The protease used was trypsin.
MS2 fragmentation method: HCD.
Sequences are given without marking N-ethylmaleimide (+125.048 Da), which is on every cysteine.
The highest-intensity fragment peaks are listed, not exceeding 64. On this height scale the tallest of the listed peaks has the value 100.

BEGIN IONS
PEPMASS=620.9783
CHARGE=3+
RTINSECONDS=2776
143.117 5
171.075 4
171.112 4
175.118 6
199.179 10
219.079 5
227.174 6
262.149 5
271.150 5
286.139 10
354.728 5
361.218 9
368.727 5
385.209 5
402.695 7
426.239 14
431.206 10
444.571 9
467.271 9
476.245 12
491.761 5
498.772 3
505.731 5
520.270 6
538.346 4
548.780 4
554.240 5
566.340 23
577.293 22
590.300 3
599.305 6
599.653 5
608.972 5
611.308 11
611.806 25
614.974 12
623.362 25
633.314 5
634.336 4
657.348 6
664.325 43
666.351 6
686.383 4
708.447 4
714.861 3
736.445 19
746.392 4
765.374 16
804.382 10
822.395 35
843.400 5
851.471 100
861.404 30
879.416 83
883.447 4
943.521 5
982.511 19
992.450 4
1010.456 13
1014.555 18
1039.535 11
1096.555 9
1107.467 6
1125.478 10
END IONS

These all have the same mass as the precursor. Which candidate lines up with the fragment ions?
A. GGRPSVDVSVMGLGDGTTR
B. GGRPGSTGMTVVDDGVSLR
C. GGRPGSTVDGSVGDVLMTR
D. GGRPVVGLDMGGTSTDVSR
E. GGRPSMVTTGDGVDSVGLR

D; GGRPVVGLDMGGTSTDVSR.

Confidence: secure, 99%
Fragment ions: 143.117 (int GL-CO) | 171.112 (int GL) | 175.118 (y1) | 262.149 (y2) | 271.150 (b3) | 286.139 (int GLD) | 361.218 (y3) | 368.727 (b8²⁺) | 385.209 (int VGLD) | 402.695 (y8-H2O²⁺) | 426.239 (b9²⁺) | 431.206 (y9-H2O²⁺) | 467.271 (b5) | 476.245 (y4) | 491.761 (b10²⁺) | 505.731 (y10²⁺) | 520.270 (b11²⁺) | 538.346 (a6) | 548.780 (b12²⁺) | 554.240 (y11-H2O²⁺) | 566.340 (b6) | 577.293 (y5) | 590.300 (b13-H2O²⁺) | 599.305 (b13²⁺) | 614.974 (prec-H2O³⁺) | 623.362 (b7) | 664.325 (y6) | 708.447 (a8) | 736.445 (b8) | 765.374 (y7) | 804.382 (y8-H2O) | 822.395 (y8) | 851.471 (b9) | 861.404 (y9-H2O) | 879.416 (y9) | 982.511 (b10) | 992.450 (y10-H2O) | 1010.456 (y10) | 1039.535 (b11) | 1096.555 (b12) | 1107.467 (y11-H2O) | 1125.478 (y11)